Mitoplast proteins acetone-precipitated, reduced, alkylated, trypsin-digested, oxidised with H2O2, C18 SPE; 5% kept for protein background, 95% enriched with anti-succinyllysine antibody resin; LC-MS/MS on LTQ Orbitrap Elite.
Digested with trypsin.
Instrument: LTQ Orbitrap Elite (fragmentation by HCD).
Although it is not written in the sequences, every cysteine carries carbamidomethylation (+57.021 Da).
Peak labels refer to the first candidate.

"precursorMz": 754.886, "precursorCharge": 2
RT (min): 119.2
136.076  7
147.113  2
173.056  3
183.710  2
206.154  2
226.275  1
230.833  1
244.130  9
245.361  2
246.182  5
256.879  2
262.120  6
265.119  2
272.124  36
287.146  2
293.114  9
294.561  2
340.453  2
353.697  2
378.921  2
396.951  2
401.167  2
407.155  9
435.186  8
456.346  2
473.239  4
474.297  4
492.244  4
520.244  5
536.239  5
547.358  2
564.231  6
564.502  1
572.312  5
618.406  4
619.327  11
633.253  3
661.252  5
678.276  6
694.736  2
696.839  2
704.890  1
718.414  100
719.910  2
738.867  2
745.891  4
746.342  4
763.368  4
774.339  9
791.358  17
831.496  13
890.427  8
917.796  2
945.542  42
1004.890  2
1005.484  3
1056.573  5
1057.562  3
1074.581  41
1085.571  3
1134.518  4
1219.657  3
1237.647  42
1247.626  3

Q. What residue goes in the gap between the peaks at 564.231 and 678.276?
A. The observed gap, 114.045, agrees with the residue mass of asparagine (N), 114.043.

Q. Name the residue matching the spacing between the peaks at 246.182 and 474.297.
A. Gap of 228.115 observed, consistent with residue mass 228.111 for lysine (K) with succinylation.

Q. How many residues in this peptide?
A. 12 residues.

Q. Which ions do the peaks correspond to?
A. 136.076: Y immonium, 147.113: y1, 173.056: b2, 244.130: a3, 246.182: y2, 265.119: internal-YE-CO, 272.124: b3, 293.114: internal-YE, 407.155: internal-YEN, 435.186: b4, 473.239: internal-PFK(succ), 474.297: y3, 520.244: internal-YENI, 536.239: a5, 564.231: b5, 572.312: internal-PFK(succ)V, 619.327: y9++, 661.252: b6-NH3, 678.276: b6, 718.414: y5, 763.368: a7, 791.358: b7, 831.496: y6, 945.542: y7, 1056.573: y8-H2O, 1057.562: y8-NH3, 1074.581: y8, 1237.647: y9

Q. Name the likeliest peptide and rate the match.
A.
* DGVYENIPFK(succ)VK	0.99

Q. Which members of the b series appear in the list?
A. b2, b3, b4, b5, b6 and b7.

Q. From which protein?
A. Cytochrome c oxidase subunit 8, mitochondrial (COX8, P04039), residues 32 to 43.

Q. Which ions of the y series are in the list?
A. y1, y2, y3, y5, y6, y7, y8 and y9.